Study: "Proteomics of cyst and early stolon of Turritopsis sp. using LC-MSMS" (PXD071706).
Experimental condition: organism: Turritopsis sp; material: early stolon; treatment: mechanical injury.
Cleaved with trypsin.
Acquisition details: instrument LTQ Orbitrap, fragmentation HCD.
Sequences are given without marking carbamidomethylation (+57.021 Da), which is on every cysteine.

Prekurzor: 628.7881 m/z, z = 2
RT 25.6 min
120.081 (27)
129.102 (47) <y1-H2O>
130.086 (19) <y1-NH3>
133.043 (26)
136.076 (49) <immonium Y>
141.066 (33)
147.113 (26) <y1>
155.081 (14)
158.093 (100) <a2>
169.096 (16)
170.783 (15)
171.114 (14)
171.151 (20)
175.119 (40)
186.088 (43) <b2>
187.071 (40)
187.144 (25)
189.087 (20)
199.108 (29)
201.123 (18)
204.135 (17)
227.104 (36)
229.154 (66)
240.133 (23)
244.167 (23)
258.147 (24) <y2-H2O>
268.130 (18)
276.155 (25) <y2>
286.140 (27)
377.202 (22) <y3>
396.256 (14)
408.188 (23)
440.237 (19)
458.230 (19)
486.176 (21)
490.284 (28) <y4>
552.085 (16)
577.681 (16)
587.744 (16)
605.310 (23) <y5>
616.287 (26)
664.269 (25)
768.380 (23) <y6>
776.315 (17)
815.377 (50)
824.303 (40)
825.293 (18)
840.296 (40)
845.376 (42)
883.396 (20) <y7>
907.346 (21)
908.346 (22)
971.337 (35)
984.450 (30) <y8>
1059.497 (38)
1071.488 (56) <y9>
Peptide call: NASTDYDLTEK
Assignment confidence: confident, 99%
Error: +3.8 ppm; Bond coverage: 9 of 10; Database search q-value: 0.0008; Precursor neutral mass: 1255.562 Da